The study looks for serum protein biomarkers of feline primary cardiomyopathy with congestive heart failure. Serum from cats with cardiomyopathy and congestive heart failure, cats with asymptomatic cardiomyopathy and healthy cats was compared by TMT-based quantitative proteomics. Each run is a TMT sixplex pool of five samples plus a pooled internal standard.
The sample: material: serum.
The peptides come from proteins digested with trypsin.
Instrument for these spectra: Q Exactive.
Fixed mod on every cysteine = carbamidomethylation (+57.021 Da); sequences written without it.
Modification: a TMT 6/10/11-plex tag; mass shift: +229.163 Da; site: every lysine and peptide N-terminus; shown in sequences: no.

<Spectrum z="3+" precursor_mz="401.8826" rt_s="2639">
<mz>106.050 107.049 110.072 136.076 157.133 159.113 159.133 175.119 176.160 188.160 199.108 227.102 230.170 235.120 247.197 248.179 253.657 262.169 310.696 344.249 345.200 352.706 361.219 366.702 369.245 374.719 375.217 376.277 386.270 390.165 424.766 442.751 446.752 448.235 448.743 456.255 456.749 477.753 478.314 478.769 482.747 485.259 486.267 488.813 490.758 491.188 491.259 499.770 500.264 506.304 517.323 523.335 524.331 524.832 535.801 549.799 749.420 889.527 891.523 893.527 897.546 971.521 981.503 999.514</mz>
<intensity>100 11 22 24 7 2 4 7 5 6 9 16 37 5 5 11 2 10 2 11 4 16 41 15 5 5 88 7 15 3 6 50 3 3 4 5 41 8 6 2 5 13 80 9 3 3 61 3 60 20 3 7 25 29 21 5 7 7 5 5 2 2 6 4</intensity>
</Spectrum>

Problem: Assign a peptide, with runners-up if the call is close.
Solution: RHPEYSVS, probability 99%

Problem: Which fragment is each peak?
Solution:
106.050: y1
110.072: imm. H
136.076: imm. Y
199.108: internal-PE-CO
227.102: internal-PE
230.170: whole tag
235.120: internal-HP
253.657: b2-NH3^2+
262.169: b2^2+
310.696: b3^2+
366.702: b4-NH3^2+
375.217: b4^2+
386.270: b1
390.165: internal-PEY
448.235: b5-NH3^2+
456.749: b5^2+
491.259: b6-H2O^2+
500.264: b6^2+
506.304: b2-NH3
523.335: b2
549.799: b7^2+
749.420: b4
971.521: a6
981.503: b6-H2O
999.514: b6

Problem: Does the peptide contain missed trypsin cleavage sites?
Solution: 1 missed, following R1.

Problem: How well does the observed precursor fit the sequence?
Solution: Calc. m/z 401.8822, error +1.1 ppm.